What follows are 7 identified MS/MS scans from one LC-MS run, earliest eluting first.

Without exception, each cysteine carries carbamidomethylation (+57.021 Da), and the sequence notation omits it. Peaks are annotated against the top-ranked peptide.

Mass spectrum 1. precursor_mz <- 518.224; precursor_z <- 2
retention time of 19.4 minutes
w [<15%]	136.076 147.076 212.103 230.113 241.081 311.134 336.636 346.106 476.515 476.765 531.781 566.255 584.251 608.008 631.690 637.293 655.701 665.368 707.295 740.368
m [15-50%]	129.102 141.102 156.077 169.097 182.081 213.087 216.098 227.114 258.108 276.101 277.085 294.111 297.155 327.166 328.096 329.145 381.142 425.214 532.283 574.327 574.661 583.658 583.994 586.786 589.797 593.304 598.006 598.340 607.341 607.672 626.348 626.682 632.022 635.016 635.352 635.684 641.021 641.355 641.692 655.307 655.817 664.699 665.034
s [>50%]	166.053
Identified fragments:
166.05: y1
230.11: a2
241.08: b2-NH3
258.11: b2
276.10: y2-H2O
277.09: y2-NH3
294.11: y2
311.13: b3-H2O
327.17: int APSA
329.15: b3
381.14: y3
566.26: b6-H2O
637.29: b7-H2O
655.31: b7
707.30: y7
Peptide call: QEAPSAASQM(ox)
ID confidence: almost certain
Runners-up: none in contention
Intensity explained: 27%; Cleavages seen: 5 of 9; Observed mass: 1034.433 Da

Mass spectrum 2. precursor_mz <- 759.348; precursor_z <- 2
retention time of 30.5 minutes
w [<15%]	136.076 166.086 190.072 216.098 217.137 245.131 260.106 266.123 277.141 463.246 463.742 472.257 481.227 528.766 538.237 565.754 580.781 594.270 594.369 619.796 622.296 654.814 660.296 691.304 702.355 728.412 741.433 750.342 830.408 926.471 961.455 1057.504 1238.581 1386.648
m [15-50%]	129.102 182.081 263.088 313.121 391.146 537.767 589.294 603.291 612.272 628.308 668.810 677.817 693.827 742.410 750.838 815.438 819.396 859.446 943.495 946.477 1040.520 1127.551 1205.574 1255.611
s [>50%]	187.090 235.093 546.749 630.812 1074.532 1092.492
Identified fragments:
136.08: Imm-Y
182.08: y1
216.10: int QS
217.14: int IM-CO
235.09: a2
245.13: int IM
260.11: int MQ
263.09: b2
313.12: y2
391.15: b3
538.24: b10-NH3²⁺
546.75: b10²⁺
603.29: b11²⁺
619.80: y11-NH3²⁺
628.31: y11²⁺
660.30: b12-NH3²⁺
668.81: b12²⁺
691.30: b6
693.83: y12²⁺
750.34: p-H2O²⁺
750.84: p-NH3²⁺
819.40: b7
1040.52: y9
1092.49: b10
1127.55: y10
1205.57: b11
1238.58: y11-NH3
1255.61: y11
1386.65: y12
Peptide call: MMQSGRKGTDIMY
ID confidence: almost certain
Runners-up: none in contention
Intensity explained: 55%; Cleavages seen: 9 of 12; Observed mass: 1516.681 Da

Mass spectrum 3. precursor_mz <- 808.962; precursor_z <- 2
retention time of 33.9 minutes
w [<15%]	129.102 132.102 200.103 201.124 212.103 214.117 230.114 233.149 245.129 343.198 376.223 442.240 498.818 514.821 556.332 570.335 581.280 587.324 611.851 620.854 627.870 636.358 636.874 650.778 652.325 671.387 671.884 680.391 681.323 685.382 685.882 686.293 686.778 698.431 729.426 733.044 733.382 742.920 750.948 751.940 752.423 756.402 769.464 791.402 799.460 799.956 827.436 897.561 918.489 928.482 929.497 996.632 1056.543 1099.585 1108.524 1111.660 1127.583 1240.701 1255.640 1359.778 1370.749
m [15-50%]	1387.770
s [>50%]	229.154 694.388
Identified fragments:
132.10: y1
201.12: a2
229.15: y2
245.13: int FP
343.20: int KVD
376.22: y3
442.24: b4
498.82: b9²⁺
556.33: b10²⁺
570.34: b5
611.85: b11-H2O²⁺
620.85: b11²⁺
685.38: b12-H2O²⁺
685.88: b12-H2O²⁺ M+1
694.39: b12²⁺
698.43: b6
742.92: b13²⁺
750.95: y13²⁺
769.46: b7
799.46: p-H2O²⁺
799.96: p-NH3²⁺
897.56: b8
918.49: y8
996.63: b9
1111.66: b10
1240.70: b11
1359.78: a12
1370.75: b12-NH3
1387.77: b12
Peptide call: DLGRKKAKVDEFPL with an M+1 precursor
ID confidence: almost certain
Runners-up: none in contention
Intensity explained: 75%; Cleavages seen: 11 of 13; Observed mass: 1615.909 Da (M+1 peak)

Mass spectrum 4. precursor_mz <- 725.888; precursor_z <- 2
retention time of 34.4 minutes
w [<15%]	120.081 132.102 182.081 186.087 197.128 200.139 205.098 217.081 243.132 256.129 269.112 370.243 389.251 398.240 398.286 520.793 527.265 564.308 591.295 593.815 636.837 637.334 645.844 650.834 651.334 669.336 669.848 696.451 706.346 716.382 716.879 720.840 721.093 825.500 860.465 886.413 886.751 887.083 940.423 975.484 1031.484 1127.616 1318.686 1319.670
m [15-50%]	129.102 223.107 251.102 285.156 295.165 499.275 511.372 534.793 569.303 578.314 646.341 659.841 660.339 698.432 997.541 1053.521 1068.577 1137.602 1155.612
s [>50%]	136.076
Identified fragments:
132.10: y1
136.08: Imm-Y
186.09: int GQ
223.11: int SY-CO
251.10: int SY
295.17: y2
398.29: b3
499.28: b9²⁺
511.37: b4
534.79: b10²⁺
569.30: b11-H2O²⁺
578.31: b11²⁺
650.83: b12-H2O²⁺
651.33: b12-NH3²⁺
659.84: b12²⁺
660.34: b12²⁺ M+1
696.45: b6
716.38: p-H2O²⁺
716.88: p-NH3²⁺
825.50: b7
997.54: b9
1068.58: b10
1127.62: a11
1137.60: b11-H2O
1155.61: b11
1318.69: b12
Peptide call: RKILGQEGDASYL with an M+1 precursor
ID confidence: almost certain
Runners-up: none in contention
Intensity explained: 60%; Cleavages seen: 8 of 12; Observed mass: 1449.761 Da (M+1 peak)

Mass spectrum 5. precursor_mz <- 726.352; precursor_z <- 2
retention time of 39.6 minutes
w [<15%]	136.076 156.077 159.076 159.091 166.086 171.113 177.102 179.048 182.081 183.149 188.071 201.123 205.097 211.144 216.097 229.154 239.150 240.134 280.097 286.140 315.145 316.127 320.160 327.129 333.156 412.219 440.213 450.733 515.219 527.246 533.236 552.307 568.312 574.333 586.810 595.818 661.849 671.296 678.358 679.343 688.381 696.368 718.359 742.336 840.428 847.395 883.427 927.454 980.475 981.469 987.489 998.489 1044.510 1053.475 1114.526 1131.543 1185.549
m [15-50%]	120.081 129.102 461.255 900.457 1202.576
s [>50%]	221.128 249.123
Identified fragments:
120.08: Imm-F
159.08: int AS
159.09: Imm-W
205.10: y1
216.10: int ASG
221.13: a2
249.12: b2
315.15: y2-H2O
316.13: y2-NH3
320.16: b3
327.13: int PDN
333.16: y2
440.21: int PDNI
450.73: y7²⁺
461.26: y3
533.24: b6-H2O
568.31: int PDNIK
574.33: y4
688.38: y5
696.37: int PDNIKQ
883.43: y7-NH3
900.46: y7
987.49: y8
1044.51: y9
1114.53: y10-NH3
1131.54: y10
1185.55: y11-NH3
1202.58: y11
Peptide call: TFASGSPDNIKQW with an M+1 precursor
ID confidence: almost certain
Runners-up: none in contention
Intensity explained: 65%; Cleavages seen: 10 of 12; Observed mass: 1450.689 Da (M+1 peak)

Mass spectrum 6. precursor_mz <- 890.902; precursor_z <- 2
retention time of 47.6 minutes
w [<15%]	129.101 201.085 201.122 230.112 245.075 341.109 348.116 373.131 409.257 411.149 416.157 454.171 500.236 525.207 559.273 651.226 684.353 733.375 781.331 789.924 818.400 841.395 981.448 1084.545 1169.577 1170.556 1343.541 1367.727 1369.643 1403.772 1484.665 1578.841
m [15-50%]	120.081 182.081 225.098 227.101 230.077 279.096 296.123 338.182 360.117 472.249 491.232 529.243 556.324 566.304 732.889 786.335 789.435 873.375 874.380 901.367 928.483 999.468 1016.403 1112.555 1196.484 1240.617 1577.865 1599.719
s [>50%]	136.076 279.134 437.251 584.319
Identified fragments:
120.08: Imm-F
136.08: Imm-Y
182.08: y1
201.09: int AE
201.12: int SL
225.10: b2
230.08: int DN
245.08: int ED
279.10: y2-NH3
296.12: y2
338.18: b3
373.13: int GAED
409.26: a4
411.15: y3
416.16: int PCSA
437.25: b4
491.23: b9-H2O²⁺
500.24: b9²⁺
529.24: int PCSAL
556.32: a5
566.30: b5-H2O
584.32: b5
651.23: y6-NH3
781.33: y7
841.40: b7
981.45: b9-H2O
999.47: b9
1112.56: b10
1169.58: b11
1196.48: y11
1240.62: b12
1343.54: y12
1369.64: b13
1484.67: b14
Peptide call: HSLVFPCSALGAEDNY with an M+1 precursor
ID confidence: almost certain
Runners-up: none in contention
Intensity explained: 60%; Cleavages seen: 12 of 15; Observed mass: 1779.789 Da (M+1 peak)

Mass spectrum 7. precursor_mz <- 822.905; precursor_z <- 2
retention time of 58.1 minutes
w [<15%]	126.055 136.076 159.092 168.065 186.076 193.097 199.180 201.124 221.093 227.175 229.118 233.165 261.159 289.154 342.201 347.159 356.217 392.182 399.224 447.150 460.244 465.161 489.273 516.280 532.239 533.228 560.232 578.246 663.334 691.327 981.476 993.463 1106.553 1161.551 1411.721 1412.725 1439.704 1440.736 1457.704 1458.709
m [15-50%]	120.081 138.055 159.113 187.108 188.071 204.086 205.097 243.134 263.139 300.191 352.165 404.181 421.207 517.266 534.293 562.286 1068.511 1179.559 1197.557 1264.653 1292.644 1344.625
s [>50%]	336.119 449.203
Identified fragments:
120.08: Imm-F
159.09: Imm-W
159.11: a2
187.11: b2
205.10: y1
300.19: b3
352.17: y2
489.27: int VIFE
663.33: b6
981.48: y8
1068.51: y9
1161.55: b11-H2O
1179.56: b11
1197.56: y10
1264.65: a12
1292.64: b12
1344.63: y11
1411.72: a13
1412.73: a13 M+1
1439.70: b13
1457.70: y12
1458.71: y12 M+1
Peptide call: SVIFESGDRTSIFW with an M+1 precursor
ID confidence: almost certain
Runners-up: none in contention
Intensity explained: 40%; Cleavages seen: 8 of 13; Observed mass: 1643.795 Da (M+1 peak)

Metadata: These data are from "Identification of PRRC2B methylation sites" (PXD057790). The sample was taken from Homo sapiens. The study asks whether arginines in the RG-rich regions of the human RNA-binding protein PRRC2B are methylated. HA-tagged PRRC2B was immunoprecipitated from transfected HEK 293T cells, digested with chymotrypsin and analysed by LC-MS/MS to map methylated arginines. Digestion was done with chymotrypsin. The peptide ions were fragmented by HCD; the mass spectrometer was Q Exactive.